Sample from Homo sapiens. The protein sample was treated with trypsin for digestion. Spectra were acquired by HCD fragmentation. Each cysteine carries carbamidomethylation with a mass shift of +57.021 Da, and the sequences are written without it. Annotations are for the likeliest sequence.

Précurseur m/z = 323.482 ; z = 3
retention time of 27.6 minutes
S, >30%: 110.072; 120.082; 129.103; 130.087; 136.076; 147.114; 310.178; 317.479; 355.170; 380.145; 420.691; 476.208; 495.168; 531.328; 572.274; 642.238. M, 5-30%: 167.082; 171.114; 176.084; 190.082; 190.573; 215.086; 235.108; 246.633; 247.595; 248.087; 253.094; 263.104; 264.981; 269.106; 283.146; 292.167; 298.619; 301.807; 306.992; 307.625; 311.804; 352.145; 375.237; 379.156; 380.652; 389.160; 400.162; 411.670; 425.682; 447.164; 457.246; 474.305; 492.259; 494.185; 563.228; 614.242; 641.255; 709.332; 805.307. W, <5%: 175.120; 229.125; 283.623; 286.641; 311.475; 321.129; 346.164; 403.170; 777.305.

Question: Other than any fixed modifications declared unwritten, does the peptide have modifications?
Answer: No, there is none to report.

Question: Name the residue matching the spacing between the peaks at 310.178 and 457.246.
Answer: The distance between the peaks is 147.068, which fits the residue mass of phenylalanine (F), 147.068.

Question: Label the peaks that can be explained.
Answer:
147.114  y1
310.178  y2
457.246  y3
229.125  y3++
572.274  y4
286.641  y4++
709.332  y5
355.170  y5++
420.691  y6++
411.670  b6++
129.103  y1-H2O
130.087  y1-NH3
292.167  y2-H2O
346.164  y5-H2O++
379.156  b3-H2O
190.082  b3-H2O++
190.573  b3-NH3++
494.185  b4-H2O
495.168  b4-NH3
247.595  b4-H2O++
248.087  b4-NH3++
641.255  b5-H2O
642.238  b5-NH3
321.129  b5-H2O++
805.307  b6-NH3
317.479  p-H2O+++
235.108  internal DF-CO
253.094  internal HD
263.104  internal DF
269.106  internal MH
400.162  internal HDF
563.228  internal HDFY
110.072  immonium H
120.082  immonium F
136.076  immonium Y

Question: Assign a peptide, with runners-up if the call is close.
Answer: QMHDFYK [0.99]

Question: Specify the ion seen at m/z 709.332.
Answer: The ion at m/z 709.332 is y5, corresponding to the last 5 residues (HDFYK), charge 1+.

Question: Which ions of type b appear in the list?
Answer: b6.

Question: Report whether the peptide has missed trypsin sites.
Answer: Count: 0.